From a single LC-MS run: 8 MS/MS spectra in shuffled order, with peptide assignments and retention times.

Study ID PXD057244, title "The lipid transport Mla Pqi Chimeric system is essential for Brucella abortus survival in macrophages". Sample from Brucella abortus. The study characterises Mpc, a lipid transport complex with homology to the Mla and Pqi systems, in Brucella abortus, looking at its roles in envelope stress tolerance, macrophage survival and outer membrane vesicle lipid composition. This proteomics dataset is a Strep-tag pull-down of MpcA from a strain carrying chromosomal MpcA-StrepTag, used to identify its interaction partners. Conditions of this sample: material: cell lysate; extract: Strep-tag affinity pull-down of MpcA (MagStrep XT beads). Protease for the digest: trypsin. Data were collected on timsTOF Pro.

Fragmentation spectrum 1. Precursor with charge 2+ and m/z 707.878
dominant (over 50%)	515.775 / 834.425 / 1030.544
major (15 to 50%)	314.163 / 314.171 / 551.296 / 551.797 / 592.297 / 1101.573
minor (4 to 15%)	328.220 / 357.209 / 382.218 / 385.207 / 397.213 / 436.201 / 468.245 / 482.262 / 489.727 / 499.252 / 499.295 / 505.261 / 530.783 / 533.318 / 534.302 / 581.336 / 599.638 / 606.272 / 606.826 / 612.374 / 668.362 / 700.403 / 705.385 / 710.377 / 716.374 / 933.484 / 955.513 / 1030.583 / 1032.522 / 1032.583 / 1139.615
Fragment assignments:
1030.544 → y10
515.775 → y10++
834.425 → y8
1101.573 → y11
551.797 → y11++ M+1
314.171 → b3
551.296 → y11++
592.297 → y6
933.484 → y9
505.261 → y5
482.262 → b5
385.207 → b4
705.385 → y7
581.336 → b6
710.377 → b7
Suggested sequence: AEIAPVEISAETKG
Chance of being right: 99%
RT (min): 30.1

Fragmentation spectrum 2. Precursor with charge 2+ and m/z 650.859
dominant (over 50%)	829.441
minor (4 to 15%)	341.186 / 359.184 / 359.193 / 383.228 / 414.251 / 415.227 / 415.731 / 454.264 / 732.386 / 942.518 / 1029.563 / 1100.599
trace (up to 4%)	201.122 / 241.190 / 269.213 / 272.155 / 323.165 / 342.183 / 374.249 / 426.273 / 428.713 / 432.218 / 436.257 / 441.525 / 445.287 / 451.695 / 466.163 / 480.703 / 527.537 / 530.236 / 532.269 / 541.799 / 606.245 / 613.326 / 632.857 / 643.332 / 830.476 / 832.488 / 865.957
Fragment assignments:
829.441 → y7
1029.563 → y9
732.386 → y6
454.264 → b5-H2O
1100.599 → y10
942.518 → y8
359.193 → b4
341.186 → b4-H2O
415.227 → y7++
201.122 → b2
272.155 → b3
541.799 → y10-H2O++
532.269 → y4
Suggested sequence: SLASLPSLDELR
Chance of being right: 99%
RT (min): 43.1

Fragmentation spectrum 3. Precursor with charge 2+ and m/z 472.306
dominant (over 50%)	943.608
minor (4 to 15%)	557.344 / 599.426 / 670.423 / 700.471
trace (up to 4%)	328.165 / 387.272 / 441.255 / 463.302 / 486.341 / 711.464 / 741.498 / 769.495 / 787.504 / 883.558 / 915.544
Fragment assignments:
943.608 → p
670.423 → b6
700.471 → y6
599.426 → y5
557.344 → b5
741.498 → a7
769.495 → b7
486.341 → y4
463.302 → p-H2O++
387.272 → y3
328.165 → b3-NH3
Suggested sequence: SRTLVLVR
Chance of being right: 99%
RT (min): 20.8

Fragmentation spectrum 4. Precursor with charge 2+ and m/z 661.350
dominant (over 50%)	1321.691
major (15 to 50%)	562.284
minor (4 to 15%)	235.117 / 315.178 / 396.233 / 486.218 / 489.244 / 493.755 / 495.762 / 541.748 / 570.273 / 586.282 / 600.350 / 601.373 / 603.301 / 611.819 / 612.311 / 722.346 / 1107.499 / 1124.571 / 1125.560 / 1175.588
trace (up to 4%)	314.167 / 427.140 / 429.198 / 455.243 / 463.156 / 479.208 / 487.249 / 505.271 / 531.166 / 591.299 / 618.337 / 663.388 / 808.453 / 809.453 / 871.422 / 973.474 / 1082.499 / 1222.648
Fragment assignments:
1321.691 → p
562.284 → y10++
611.819 → y11++
600.350 → y5
1175.588 → b11
722.346 → b7
495.762 → y9-H2O++
603.301 → y11-NH3++
808.453 → y7
314.167 → b3
Suggested sequence: VVDEAAHPWGIK
Chance of being right: 99%
RT (min): 24.9

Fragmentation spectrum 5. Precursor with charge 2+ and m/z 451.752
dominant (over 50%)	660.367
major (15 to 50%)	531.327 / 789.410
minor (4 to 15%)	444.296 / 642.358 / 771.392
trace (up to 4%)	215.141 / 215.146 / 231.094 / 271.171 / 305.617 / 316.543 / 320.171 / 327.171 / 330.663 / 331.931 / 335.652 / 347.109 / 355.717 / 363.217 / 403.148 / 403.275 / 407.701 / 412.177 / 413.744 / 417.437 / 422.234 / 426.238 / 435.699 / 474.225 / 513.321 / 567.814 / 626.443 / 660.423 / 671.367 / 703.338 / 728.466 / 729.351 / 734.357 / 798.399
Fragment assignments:
660.367 → y6
531.327 → y5
789.410 → y7
444.296 → y4
642.358 → y6-H2O
771.392 → y7-H2O
215.141 → a2
403.148 → int. EESG
513.321 → y5-H2O
Suggested sequence: LEESGVIR
Chance of being right: 99%
RT (min): 17.1

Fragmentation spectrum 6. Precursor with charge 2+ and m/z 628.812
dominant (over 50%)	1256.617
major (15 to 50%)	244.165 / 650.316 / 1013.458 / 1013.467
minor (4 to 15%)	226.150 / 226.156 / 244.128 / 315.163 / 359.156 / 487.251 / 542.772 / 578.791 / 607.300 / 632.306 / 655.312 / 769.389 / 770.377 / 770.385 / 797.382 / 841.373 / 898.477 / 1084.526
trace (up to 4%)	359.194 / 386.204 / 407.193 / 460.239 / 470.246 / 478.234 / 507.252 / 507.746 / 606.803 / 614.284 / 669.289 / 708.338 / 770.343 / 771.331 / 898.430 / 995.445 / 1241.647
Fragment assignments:
1256.617 → p
1013.458 → b9
244.165 → y2
650.316 → b6
1084.526 → y9
359.156 → b4
487.251 → b5
770.377 → y6
769.389 → a7
607.300 → y5
542.772 → y9++
797.382 → b7
226.156 → y2-H2O
632.306 → b6-H2O
898.477 → y7
244.128 → b3
460.239 → y4
995.445 → b9-H2O
507.252 → y8++
898.430 → b8
359.194 → y3
407.193 → int. DKY
386.204 → int. AADK
Suggested sequence: TAADKYFTDPK
Chance of being right: 99%
RT (min): 18.7

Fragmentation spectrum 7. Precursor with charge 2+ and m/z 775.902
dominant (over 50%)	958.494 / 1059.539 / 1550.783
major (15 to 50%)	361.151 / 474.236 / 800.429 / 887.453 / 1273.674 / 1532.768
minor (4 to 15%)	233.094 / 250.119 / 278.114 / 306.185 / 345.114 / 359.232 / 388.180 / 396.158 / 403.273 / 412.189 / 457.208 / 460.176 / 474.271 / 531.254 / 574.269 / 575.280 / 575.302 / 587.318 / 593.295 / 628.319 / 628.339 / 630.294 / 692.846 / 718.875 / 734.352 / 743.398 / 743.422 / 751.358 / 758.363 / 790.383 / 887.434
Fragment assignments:
1550.783 → p
958.494 → y11
1059.539 → y12
800.429 → y9
887.453 → y10
361.151 → b3-H2O
474.236 → b4-H2O
1273.674 → y14
790.383 → b8-H2O
593.295 → b5
751.358 → b7
250.119 → a2
575.280 → b5-H2O
278.114 → b2
743.398 → y8
628.339 → y7-H2O
403.273 → y4
887.434 → b9-H2O
718.875 → y15++
Suggested sequence: NYTITASGPDGAAGKK
Chance of being right: 90%
RT (min): 16.6

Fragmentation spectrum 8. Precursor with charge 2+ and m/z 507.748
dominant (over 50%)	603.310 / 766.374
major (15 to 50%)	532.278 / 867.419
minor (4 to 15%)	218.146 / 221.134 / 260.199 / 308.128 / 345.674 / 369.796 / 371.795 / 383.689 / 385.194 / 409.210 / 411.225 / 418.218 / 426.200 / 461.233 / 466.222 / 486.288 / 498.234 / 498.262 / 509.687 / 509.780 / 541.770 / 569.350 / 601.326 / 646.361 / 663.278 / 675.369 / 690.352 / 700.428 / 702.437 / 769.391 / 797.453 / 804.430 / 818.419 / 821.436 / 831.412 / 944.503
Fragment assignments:
766.374 → y6
603.310 → y5
867.419 → y7
532.278 → y4
383.689 → y6++
Suggested sequence: FTYAELDR
Chance of being right: 99%
RT (min): 26.8